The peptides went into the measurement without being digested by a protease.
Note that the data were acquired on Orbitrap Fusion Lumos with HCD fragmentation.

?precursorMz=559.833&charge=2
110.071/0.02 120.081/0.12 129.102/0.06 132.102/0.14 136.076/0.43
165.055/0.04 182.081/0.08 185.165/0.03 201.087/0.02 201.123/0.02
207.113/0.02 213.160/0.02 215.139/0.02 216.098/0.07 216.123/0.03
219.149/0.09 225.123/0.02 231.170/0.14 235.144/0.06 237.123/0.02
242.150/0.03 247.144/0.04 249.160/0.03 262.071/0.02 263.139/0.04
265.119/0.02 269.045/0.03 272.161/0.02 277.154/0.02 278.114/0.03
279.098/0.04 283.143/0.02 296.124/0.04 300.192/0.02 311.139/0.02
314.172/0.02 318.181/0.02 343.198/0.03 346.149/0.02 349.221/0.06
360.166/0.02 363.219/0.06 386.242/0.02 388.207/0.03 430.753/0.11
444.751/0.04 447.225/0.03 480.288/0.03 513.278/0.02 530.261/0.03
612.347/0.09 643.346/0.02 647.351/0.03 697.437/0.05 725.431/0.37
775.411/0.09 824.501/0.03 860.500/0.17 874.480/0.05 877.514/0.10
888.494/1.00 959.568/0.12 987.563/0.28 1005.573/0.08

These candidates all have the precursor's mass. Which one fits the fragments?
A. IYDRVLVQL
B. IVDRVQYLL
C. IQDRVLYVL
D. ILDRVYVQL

C - IQDRVLYVL.

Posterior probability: 99%
Peak identities: 132.102 -> y1; 136.076 -> Imm-Y; 213.160 -> y2-H2O; 225.123 -> b2-NH3; 231.170 -> y2; 235.144 -> internal YV-CO; 242.150 -> b2; 249.160 -> internal LY-CO; 263.139 -> internal YV; 277.154 -> internal LY; 363.219 -> b6^2+; 444.751 -> b7^2+; 513.278 -> b4; 612.347 -> b5; 697.437 -> a6; 725.431 -> b6; 860.500 -> a7; 877.514 -> y7; 888.494 -> b7; 959.568 -> a8; 987.563 -> b8; 1005.573 -> y8